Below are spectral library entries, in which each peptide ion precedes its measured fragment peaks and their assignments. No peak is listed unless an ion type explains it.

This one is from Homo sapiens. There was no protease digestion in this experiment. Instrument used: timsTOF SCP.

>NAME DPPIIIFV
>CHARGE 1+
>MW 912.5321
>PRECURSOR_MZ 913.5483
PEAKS
265.157	0.03 y2
308.198	0.06 int(PPI)
310.143	0.20 b3
324.230	0.07 int(PII)
395.235	0.14 a4
405.215	0.04 b4-H2O
421.280	0.15 int(PPII)
423.226	0.42 b4
437.314	0.06 int(PIII)
508.317	0.13 a5
534.360	0.14 int(PPIII)
536.308	1.00 b5
584.382	0.04 int(PIIIF)
621.399	0.13 a6
649.393	0.86 b6
701.456	0.12 y6
768.460	0.02 a7
778.447	0.02 b7-H2O
796.462	0.41 b7
895.518	0.14 precursor-H2O
$$$$
Conf.: 0.99

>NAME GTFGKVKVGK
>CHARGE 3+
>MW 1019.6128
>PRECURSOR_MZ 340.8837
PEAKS
303.205	0.08 y3
413.288	0.09 y4-H2O
431.300	0.18 y4
431.783	0.58 y8^2
482.305	0.09 y9^2
530.365	0.46 y5
641.437	0.05 y6-NH3
658.463	0.20 y6
715.483	1.00 y7
$$$$
Conf.: 0.99

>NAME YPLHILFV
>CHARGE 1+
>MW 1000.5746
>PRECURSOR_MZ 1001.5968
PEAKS
261.126	0.11 b2
348.207	0.16 int(PLH)
364.238	0.12 int(LHI)
461.290	0.23 int(PLHI)
477.323	0.06 int(LHIL)
483.274	0.51 a4
493.260	0.04 b4-H2O
511.267	0.87 b4
574.372	0.17 int(PLHIL)
596.355	0.44 a5
606.340	0.05 b5-H2O
624.351	1.00 b5
628.380	0.24 y5
709.444	0.19 a6
721.439	0.20 int(PLHILF)
737.438	0.64 b6
838.521	0.06 y7
856.516	0.09 a7
884.506	0.25 b7
983.578	0.05 precursor-H2O
$$$$
Conf.: 0.99